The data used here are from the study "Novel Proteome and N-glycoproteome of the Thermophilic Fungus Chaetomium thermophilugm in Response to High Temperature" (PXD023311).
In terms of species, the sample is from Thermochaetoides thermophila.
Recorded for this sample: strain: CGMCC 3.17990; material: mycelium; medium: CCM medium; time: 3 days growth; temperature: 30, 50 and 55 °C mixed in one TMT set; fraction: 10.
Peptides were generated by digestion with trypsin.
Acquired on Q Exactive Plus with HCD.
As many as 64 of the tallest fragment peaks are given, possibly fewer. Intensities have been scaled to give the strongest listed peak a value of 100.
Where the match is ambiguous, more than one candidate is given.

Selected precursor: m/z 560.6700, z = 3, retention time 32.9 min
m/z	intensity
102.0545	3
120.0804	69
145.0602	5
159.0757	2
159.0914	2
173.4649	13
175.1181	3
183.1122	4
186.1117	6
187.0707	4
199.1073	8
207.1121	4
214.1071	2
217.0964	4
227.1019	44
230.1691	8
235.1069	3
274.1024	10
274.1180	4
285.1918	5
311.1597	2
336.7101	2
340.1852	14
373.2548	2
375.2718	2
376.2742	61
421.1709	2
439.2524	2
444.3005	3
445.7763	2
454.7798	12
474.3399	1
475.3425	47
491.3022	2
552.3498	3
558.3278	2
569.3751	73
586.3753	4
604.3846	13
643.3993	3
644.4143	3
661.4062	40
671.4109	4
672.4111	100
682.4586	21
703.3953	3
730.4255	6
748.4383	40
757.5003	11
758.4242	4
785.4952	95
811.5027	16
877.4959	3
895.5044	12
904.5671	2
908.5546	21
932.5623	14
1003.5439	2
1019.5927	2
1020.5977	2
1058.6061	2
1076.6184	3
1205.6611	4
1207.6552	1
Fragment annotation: 102.0545 = immonium E | 120.0804 = immonium F | 145.0602 = int. SG | 159.0757 = int. GE-CO | 187.0707 = int. GE | 207.1121 = int. FS-CO | 217.0964 = int. FS-H2O | 230.1691 = intact tag | 235.1069 = int. FS | 274.1024 = int. SGE | 376.2742 = y1 | 421.1709 = int. FSGE | 439.2524 = y6-H2O(2+) | 444.3005 = b2 | 475.3425 = y2 | 586.3753 = y3-H2O | 604.3846 = y3 | 643.3993 = y4-H2O | 644.4143 = a4 | 661.4062 = y4 | 672.4111 = b4 | 730.4255 = y5-H2O | 748.4383 = y5 | 757.5003 = a5 | 785.4952 = b5 | 877.4959 = y6-H2O | 895.5044 = y6 | 904.5671 = a6 | 932.5623 = b6 | 1019.5927 = b7 | 1020.5977 = b7 M+1 | 1058.6061 = b8-H2O | 1076.6184 = b8 | 1205.6611 = b9
Putative peptide: (+229.16)-TLDLLFSGEVK(+229.16) (0.99)
Formula: C72[13C]8H132N14[15N]2O22
Calculated monoisotopic mass: 1678.9911 Da
Precursor error: -1.8 ppm
Bonds covered: 8 of 10
Organism: Chaetomium thermophilum
Order not shown by the fragments: T1-L2, D3-L4